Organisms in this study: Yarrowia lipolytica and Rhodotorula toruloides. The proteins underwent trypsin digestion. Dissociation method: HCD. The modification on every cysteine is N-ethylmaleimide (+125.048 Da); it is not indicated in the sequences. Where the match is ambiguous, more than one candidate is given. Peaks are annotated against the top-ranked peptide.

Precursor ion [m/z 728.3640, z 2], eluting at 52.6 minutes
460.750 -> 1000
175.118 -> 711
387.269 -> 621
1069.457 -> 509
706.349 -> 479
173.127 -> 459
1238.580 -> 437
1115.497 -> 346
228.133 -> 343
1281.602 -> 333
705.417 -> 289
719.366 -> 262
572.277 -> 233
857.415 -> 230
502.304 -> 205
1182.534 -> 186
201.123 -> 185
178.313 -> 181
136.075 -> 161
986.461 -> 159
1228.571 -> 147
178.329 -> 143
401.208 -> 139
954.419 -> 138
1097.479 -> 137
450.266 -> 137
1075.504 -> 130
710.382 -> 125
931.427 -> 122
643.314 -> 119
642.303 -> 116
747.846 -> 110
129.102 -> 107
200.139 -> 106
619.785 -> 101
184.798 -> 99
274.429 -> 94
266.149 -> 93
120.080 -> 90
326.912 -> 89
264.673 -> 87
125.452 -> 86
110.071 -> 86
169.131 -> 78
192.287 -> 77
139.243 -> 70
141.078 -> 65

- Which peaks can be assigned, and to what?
  120.080 → immonium F
136.075 → immonium Y
173.127 → a2
175.118 → y1
201.123 → b2
387.269 → y3
460.750 → y7^2+
619.785 → y10-17^2+
719.366 → parent-18^2+
954.419 → b8
1069.457 → b9
1075.504 → y9-17
1182.534 → b10
1238.580 → y10-17
1281.602 → b11

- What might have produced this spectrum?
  {"TVYGDFRDDIVR": "very high"}

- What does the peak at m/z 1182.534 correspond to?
  m/z 1182.534: b10, the first 10 residues (TVYGDFRDDI), charge 1+.

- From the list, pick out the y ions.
  y1, y3 and y7.

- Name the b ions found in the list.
  b2, b8, b9, b10 and b11.